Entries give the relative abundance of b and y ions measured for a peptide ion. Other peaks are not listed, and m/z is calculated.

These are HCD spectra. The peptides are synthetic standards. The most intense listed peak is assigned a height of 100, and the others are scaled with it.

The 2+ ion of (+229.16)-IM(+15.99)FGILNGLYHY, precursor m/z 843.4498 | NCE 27
BEGIN PEAKS
182.081	4 <y1>
319.140	72 <y2>
343.254	8 <b1>
482.203	23 <y3>
652.309	7 <y5>
752.913	71 <b11^2>
766.352	7 <y6>
807.464	16 <b5>
879.436	7 <y7>
920.548	16 <b6>
1034.591	9 <b7>
1091.612	23 <b8>
1204.696	48 <b9>
1367.760	100 <b10>
END PEAKS

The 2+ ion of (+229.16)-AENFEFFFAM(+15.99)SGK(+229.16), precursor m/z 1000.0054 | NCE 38
BEGIN PEAKS
301.207	73 <b1>
376.276	46 <y1>
430.250	97 <b2>
433.297	88 <y2>
520.329	78 <y3>
544.293	75 <b3>
667.365	8 <y4>
691.361	46 <b4>
738.402	6 <y5>
820.404	100 <b5>
885.470	5 <y6>
967.472	69 <b6>
1032.539	3 <y7>
1114.541	45 <b7>
1179.607	2 <y8>
1261.609	26 <b8>
1332.646	16 <b9>
END PEAKS

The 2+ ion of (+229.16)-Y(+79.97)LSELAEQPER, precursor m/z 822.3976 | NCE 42
BEGIN PEAKS
175.119	100 <y1>
304.162	4 <y2>
401.214	51 <y3>
473.200	61 <b1>
529.273	44 <y4>
586.284	21 <b2>
658.315	10 <y5>
673.316	16 <b3>
729.353	16 <y6>
802.359	67 <b4>
842.437	22 <y7>
915.443	32 <b5>
971.479	6 <y8>
986.480	23 <b6>
1058.511	14 <y9>
1115.522	12 <b7>
1171.595	13 <y10>
1243.581	3 <b8>
END PEAKS

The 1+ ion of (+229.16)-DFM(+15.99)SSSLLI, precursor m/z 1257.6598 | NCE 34
BEGIN PEAKS
245.186	3 <y2>
345.197	100 <b1>
492.266	83 <b2>
639.301	32 <b3>
726.333	20 <b4>
813.365	24 <b5>
900.397	53 <b6>
913.470	3 <y8>
1013.481	45 <b7>
1126.565	25 <b8>
END PEAKS

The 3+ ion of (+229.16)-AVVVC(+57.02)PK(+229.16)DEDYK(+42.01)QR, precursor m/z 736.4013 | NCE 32
BEGIN PEAKS
175.119	51 <y1>
301.207	52 <b1>
303.178	6 <y2>
400.276	62 <b2>
499.344	55 <b3>
598.413	37 <b4>
606.881	9 <b7^2>
636.346	100 <y4>
664.394	36 <b8^2>
725.380	32 <y9^2>
728.915	19 <b9^2>
751.373	15 <y5>
758.443	23 <b5>
786.429	89 <b10^2>
805.396	18 <y10^2>
854.930	14 <y11^2>
867.960	15 <b11^2>
880.416	31 <y6>
904.464	15 <y12^2>
953.013	11 <b12^2>
953.998	21 <y13^2>
1017.043	14 <b13^2>
END PEAKS

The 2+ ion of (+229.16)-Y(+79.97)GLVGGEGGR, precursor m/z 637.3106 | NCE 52
BEGIN PEAKS
175.119	100 <y1>
232.140	11 <y2>
289.162	61 <y3>
418.204	5 <y4>
473.200	35 <b1>
475.226	10 <y5>
530.221	71 <b2>
532.247	24 <y6>
631.316	6 <y7>
643.305	58 <b3>
742.374	10 <b4>
799.395	8 <b5>
801.421	8 <y9>
856.417	8 <b6>
END PEAKS

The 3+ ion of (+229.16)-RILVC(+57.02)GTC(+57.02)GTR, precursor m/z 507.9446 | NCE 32
BEGIN PEAKS
175.119	100 <y1>
193.639	12 <b1^2>
247.113	3 <y4^2>
297.637	5 <y5^2>
306.723	19 <b3^2>
333.188	17 <y3>
356.258	11 <b4^2>
386.271	3 <b1>
406.163	19 <y7^2>
436.273	24 <b5^2>
464.784	14 <b6^2>
493.219	10 <y4>
515.307	25 <b7^2>
594.266	17 <y5>
595.323	25 <b8^2>
623.833	49 <b9^2>
651.288	67 <y6>
674.357	55 <b10^2>
711.508	6 <b4>
811.319	78 <y7>
910.387	22 <y8>
1023.471	5 <y9>
1136.555	4 <y10>
END PEAKS

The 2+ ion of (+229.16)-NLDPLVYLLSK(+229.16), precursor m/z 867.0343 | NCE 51
BEGIN PEAKS
344.213	100 <b1>
376.276	14 <y1>
457.297	25 <b2>
463.308	18 <y2>
572.324	89 <b3>
576.392	8 <y3>
669.377	13 <b4>
689.476	3 <y4>
782.461	14 <b5>
852.539	2 <y5>
881.529	3 <b6>
END PEAKS

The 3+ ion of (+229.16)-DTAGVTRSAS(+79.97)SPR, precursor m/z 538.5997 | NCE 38
BEGIN PEAKS
175.119	57 <y1>
272.172	42 <y2>
345.197	32 <b1>
359.204	31 <y3>
446.245	17 <b2>
465.764	36 <b7^2>
509.280	17 <b8^2>
517.282	22 <b3>
544.799	14 <b9^2>
574.303	100 <b4>
673.372	55 <b5>
774.419	8 <b6>
END PEAKS

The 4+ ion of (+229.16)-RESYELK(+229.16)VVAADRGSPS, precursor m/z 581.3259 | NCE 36
BEGIN PEAKS
193.639	9 <b1^2>
203.103	98 <y2>
258.161	14 <b2^2>
301.677	10 <b3^2>
383.208	7 <b4^2>
386.271	6 <b1>
447.730	51 <b5^2>
455.603	46 <b7^3>
488.626	98 <b8^3>
503.257	33 <y5>
504.272	14 <b6^2>
521.648	77 <b9^3>
545.327	37 <b10^3>
569.006	9 <b11^3>
574.319	23 <y14^3>
607.349	46 <b12^3>
618.284	9 <y6>
658.380	33 <y11^2>
659.383	10 <b13^3>
678.390	9 <b14^3>
682.901	24 <b7^2>
689.321	31 <y7>
707.400	14 <b15^3>
714.922	31 <y12^2>
732.435	22 <b8^2>
760.358	100 <y8>
779.444	17 <y13^2>
859.427	53 <y9>
958.495	25 <y10>
END PEAKS

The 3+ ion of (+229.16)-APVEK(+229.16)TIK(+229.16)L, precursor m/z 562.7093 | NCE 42
BEGIN PEAKS
301.207	100 <b1>
398.260	5 <b2>
489.360	26 <y2>
492.318	7 <b5^2>
497.328	8 <b3>
530.878	15 <y5^2>
542.842	11 <b6^2>
595.400	10 <y6^2>
599.384	9 <b7^2>
602.444	12 <y3>
626.371	11 <b4>
644.934	4 <y7^2>
693.460	67 <y8^2>
703.492	15 <y4>
1060.749	2 <y5>
1189.792	2 <y6>
END PEAKS